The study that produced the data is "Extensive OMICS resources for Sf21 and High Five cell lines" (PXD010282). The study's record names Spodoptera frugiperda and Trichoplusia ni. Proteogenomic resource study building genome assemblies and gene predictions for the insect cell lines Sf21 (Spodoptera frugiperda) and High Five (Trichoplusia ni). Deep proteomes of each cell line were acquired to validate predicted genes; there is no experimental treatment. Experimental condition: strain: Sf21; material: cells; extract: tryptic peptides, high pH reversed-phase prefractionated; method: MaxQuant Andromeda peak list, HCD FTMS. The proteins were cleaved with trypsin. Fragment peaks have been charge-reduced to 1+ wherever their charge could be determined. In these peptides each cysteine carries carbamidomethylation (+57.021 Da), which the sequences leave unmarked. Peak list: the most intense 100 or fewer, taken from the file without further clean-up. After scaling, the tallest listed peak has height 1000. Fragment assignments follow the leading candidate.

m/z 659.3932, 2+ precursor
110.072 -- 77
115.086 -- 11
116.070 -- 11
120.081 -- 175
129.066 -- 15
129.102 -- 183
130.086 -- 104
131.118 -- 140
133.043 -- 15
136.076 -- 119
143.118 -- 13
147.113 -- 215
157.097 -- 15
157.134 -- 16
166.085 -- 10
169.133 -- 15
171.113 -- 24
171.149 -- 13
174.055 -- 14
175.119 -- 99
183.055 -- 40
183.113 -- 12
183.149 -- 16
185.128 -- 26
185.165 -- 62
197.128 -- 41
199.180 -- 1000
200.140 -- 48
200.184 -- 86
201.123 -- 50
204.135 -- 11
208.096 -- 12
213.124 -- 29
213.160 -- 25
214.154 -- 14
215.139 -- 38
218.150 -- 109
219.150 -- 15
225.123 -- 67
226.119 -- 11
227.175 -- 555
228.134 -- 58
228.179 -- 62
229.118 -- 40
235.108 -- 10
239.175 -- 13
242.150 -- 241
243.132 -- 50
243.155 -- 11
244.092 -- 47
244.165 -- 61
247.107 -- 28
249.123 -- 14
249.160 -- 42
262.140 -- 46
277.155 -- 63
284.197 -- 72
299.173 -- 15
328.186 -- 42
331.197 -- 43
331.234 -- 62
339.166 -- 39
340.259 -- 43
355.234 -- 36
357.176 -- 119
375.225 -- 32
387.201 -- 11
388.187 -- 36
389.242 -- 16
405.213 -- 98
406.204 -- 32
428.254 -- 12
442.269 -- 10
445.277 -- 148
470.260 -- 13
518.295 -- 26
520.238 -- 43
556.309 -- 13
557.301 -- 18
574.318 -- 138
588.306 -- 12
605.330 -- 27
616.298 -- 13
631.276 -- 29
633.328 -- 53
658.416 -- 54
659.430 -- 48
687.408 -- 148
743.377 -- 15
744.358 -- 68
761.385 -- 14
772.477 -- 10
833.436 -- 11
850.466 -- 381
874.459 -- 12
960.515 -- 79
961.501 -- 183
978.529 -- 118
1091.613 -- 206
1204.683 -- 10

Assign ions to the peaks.
129.102 = y1-H2O+, 130.086 = y1-NH3+, 136.076 = Imm-Y, 147.113 = y1+, 157.134 = internal LA-CO, 185.128 = internal LA, 199.180 = a2+, 200.140 = y2-H2O+, 200.184 = a2+ isotope, 201.123 = y2-NH3+, 214.154 = internal LQ-CO, 215.139 = internal LE-CO, 218.150 = y2+, 225.123 = internal LE-H2O, 227.175 = b2+, 228.134 = internal NL, 228.179 = b2+ isotope, 242.150 = internal LQ, 243.132 = internal LE, 243.155 = internal LQ isotope, 244.092 = internal EN, 249.160 = internal YL-CO, 277.155 = internal YL, 299.173 = internal NLA, 331.234 = y3+, 339.166 = internal LEN-H2O, 340.259 = b3+, 355.234 = internal ILQ, 357.176 = internal LEN, 405.213 = internal LQY, 428.254 = y4-NH3+, 445.277 = y4+, 470.260 = internal LENL, 518.295 = internal ILQY, 520.238 = internal YLEN, 556.309 = y5-H2O+, 574.318 = y5+, 687.408 = y6+, 833.436 = y7-NH3+, 850.466 = y7+, 960.515 = y8-H2O+, 961.501 = y8-NH3+, 978.529 = y8+, 1091.613 = y9+, 1204.683 = y10+

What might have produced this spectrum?
LILQYLENLAK
Confidence: very strong, 99%